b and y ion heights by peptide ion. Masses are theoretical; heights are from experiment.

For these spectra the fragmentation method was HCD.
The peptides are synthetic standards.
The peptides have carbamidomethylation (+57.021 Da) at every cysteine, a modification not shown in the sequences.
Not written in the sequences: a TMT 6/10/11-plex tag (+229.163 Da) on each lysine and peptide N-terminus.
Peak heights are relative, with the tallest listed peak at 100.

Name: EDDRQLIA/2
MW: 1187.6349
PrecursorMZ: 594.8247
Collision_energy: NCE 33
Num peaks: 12
203.139 12 y2
359.213 10 b1
373.188 31 b4++
437.217 22 b5++
474.240 74 b2
493.759 70 b6++
550.301 100 b7++
589.267 46 b3
600.383 41 y5
715.410 59 y6
745.368 7 b4
830.437 8 y7

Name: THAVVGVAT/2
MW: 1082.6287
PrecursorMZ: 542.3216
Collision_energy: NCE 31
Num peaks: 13
120.066 3 y1
191.103 6 y2
319.695 33 b4++
369.229 16 b5++
397.740 100 b6++
447.274 9 b7++
468.277 5 b2
482.793 3 b8++
539.314 14 b3
638.382 12 b4
737.451 5 b5
794.472 13 b6
893.541 4 b7

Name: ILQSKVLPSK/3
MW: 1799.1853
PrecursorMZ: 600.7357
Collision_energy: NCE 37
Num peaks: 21
280.684 2 y3++
343.254 29 b1
376.276 13 y1
456.338 14 b2
463.308 7 y2
514.847 36 b5++
560.361 100 y3
564.381 57 b6++
565.389 10 y6++
584.397 10 b3
608.905 15 y7++
620.923 66 b7++
671.429 4 b4
672.934 15 y8++
673.445 34 y4
712.966 2 b9++
729.476 33 y9++
772.513 8 y5
1028.687 2 b5
1127.755 2 b6
1240.839 3 b7

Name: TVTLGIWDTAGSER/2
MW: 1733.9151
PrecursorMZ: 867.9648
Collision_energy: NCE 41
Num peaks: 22
175.119 61 y1
304.162 6 y2
331.218 68 b1
391.194 5 y3
430.286 42 b2
448.215 10 y4
519.252 13 y5
531.334 46 b3
546.259 11 y10++
620.300 100 y6
644.418 21 b4
701.440 69 b5
735.327 7 y7
814.524 29 b6
921.406 10 y8
1000.603 3 b7
1034.490 4 y9
1115.630 9 b8
1204.596 8 y11
1305.643 11 y12
1404.712 8 y13
1560.811 5 b13